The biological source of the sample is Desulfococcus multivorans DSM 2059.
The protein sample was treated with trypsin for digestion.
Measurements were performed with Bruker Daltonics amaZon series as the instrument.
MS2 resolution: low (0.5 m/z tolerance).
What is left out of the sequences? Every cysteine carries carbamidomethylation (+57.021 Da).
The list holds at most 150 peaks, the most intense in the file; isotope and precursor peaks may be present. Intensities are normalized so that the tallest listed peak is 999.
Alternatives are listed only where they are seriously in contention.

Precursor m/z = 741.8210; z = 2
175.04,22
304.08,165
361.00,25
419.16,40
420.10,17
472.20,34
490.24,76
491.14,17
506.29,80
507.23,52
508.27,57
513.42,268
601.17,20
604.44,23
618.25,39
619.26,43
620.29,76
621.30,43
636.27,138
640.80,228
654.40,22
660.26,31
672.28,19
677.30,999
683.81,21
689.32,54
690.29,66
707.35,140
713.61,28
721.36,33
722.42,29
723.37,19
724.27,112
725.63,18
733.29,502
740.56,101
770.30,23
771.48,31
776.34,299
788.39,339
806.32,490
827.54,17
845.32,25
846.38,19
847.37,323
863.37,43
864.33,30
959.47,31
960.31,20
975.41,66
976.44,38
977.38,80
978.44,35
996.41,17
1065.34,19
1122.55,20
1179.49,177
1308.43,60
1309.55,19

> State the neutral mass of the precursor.
The expression (m/z − 1.00728) × 2 evaluates to 1481.627 Da.

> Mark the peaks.
mz,ion
304.08,y2 +ER
419.16,y3 +D
506.29,y4 +S
620.29,y5 +N
677.30,y6 +G
776.34,y7 +V
847.37,y8 +A
975.41,y9 +Q
640.80,y12^2+ +GTF
361.00,b4
508.27,b5 +F
636.27,b6 +Q
707.35,b7 +A
806.32,b8 +V
863.37,b9 +G
977.38,b10 +N
1179.49,b12 +SD
1308.43,b13 +E
660.26,y6-NH3
490.24,b5-H2O
618.25,b6-H2O
619.26,b6-NH3
689.32,b7-H2O
690.29,b7-NH3
788.39,b8-H2O
845.32,b9-H2O
959.47,b10-H2O
733.29,precursor-H2O^2+
864.33,b9 iso1
976.44,y9 iso1
978.44,b10 iso1
1309.55,b13 iso1

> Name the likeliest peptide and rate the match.
SDGTFQAVGNSDER
Confidence in the match: 99%
Runners-up: none close